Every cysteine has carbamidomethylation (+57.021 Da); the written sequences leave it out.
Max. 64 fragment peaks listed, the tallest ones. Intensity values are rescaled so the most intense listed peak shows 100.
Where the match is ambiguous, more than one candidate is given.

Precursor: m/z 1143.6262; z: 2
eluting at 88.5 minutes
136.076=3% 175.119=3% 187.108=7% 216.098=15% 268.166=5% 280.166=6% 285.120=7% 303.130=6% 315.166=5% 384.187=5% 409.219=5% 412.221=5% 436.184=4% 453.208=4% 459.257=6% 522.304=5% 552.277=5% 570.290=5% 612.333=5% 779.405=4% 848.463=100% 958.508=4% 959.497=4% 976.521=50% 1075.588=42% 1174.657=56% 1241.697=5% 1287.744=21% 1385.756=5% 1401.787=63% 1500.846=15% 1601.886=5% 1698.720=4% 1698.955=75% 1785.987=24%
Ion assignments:
mz,ion
175.119,y(1)
409.219,y(3)
522.304,y(4)
848.463,y(7)
976.521,y(8)
1075.588,y(9)
1174.657,y(10)
1287.744,y(11)
1401.787,y(12)
1500.846,y(13)
1698.955,y(15)
1785.987,y(16)
187.108,b(2)
958.508,y(8)-H2O
959.497,y(8)-NH3
268.166,b(3)-H2O
570.290,b(6)-H2O
216.098,internal SQ
285.120,internal SQS-H2O
303.130,internal SQS
315.166,internal VSQ
412.221,internal PTVN
Top hit: VSVSQSPTVNIVVQPQTLSFR
Conf.: 0.99
Mass error: -0.0 ppm
Share of listed intensity explained: 89%
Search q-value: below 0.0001
Organism: Cajanus cajan

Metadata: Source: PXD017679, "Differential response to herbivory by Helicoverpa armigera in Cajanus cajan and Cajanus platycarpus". organism=Cajanus cajan. Leaf protein extraction, FASP digestion with trypsin, C18 stage-tip cleanup, LC-MS/MS on Q Exactive HF. Conditions of this sample: material: leaf. Proteolysis: trypsin. The peptides were measured on Q Exactive HF.